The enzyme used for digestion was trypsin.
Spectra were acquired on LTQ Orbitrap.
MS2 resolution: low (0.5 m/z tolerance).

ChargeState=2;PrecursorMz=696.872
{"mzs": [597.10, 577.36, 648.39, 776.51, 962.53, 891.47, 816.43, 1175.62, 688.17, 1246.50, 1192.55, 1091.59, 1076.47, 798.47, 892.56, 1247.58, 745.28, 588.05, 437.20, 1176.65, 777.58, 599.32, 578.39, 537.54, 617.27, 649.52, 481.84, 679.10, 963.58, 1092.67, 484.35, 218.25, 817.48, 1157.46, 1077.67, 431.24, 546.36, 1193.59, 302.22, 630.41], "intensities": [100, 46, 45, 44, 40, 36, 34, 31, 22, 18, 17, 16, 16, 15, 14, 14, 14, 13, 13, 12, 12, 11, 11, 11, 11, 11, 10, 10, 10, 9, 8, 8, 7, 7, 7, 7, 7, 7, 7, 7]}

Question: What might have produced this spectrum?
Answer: SLTEADKAPYVAK
Confidence in the match: near certain

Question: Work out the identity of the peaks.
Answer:
m/z 597.10: y11 2+
m/z 577.36: y5
m/z 648.39: y6
m/z 776.51: y7
m/z 962.53: y9
m/z 891.47: y8
m/z 816.43: b8
m/z 1175.62: b11
m/z 688.17: precursor-H2O 2+
m/z 1246.50: b12
m/z 1192.55: y11
m/z 1091.59: y10
m/z 1076.47: b10
m/z 798.47: b8-H2O
m/z 892.56: y8 iso1
m/z 1247.58: b12 iso1
m/z 745.28: b7
m/z 437.20: y8-H2O 2+
m/z 1176.65: b11 iso1
m/z 777.58: y7 iso1
m/z 599.32: b6-H2O
m/z 578.39: y5 iso1
m/z 617.27: b6
m/z 649.52: y6 iso1
m/z 481.84: y9 2+
m/z 963.58: y9 iso1
m/z 1092.67: y10 iso1
m/z 484.35: b5-H2O
m/z 218.25: y2
m/z 817.48: b8 iso1
m/z 1157.46: b11-H2O
m/z 1077.67: b10 iso1
m/z 431.24: b4
m/z 546.36: y10 2+
m/z 1193.59: y11 iso1
m/z 302.22: b3
m/z 630.41: y6-H2O

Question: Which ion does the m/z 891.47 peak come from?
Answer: The ion observed at m/z 891.47 is y8. It represents the last 8 residues (DKAPYVAK), charge 1+.